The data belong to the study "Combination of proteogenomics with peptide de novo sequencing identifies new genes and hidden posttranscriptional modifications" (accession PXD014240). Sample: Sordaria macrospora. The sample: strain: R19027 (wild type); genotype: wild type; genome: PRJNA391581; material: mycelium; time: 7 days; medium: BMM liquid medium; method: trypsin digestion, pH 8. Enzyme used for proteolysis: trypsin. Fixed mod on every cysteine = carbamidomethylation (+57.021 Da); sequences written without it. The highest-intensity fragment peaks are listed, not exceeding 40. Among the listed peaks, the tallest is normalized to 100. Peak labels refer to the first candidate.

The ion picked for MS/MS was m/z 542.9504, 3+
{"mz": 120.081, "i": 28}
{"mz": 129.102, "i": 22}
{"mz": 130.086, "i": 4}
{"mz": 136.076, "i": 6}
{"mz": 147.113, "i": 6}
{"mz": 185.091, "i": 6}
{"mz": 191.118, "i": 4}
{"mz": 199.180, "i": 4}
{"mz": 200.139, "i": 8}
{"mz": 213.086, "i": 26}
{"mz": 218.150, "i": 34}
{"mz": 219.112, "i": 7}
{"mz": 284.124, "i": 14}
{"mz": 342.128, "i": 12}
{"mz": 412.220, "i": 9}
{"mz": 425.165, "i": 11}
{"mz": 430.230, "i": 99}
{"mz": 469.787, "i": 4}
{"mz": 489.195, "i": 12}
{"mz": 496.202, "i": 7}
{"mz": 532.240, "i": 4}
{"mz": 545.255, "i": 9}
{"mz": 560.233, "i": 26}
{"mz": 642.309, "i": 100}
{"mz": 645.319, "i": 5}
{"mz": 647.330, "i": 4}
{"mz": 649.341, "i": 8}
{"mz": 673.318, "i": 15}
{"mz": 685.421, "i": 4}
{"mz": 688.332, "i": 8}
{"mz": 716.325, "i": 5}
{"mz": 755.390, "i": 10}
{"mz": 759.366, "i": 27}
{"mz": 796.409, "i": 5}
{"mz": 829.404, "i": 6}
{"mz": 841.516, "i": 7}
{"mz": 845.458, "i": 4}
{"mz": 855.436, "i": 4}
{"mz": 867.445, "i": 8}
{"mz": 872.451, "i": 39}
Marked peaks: imm(F) (120.081), y1-H2O+ (129.102), y1-NH3+ (130.086), y1+ (147.113), int. PD-CO (185.091), int. FA-CO (191.118), b2+ (200.139), int. PD (213.086), y2+ (218.150), int. FA (219.112), int. PDA (284.124), int. PDE (342.128), b4+ (412.220), int. PDPD (425.165), y4+ (430.230), int. PDEF (489.195), int. PDPDA (496.202), y5+ (545.255), int. PDEFA (560.233), y6+ (642.309), int. PDEFAI (673.318), b6+ (688.332), y7+ (755.390), b7+ (759.366), b8+ (872.451)
Leading candidate: AKPDEFAIIPDPDAK, probability 0.99
PTMs: none; Elemental formula: C74H115N17O24; Monoisotopic mass: 1625.8301 Da; Precursor mass error: -0.4 ppm; Intensity explained: 88%; Cleavages seen: 10 of 14; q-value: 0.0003; Protein match: Uncharacterized protein (SMACR_00628, A0A8S8ZR78); Location: 80-94; Species: Sordaria macrospora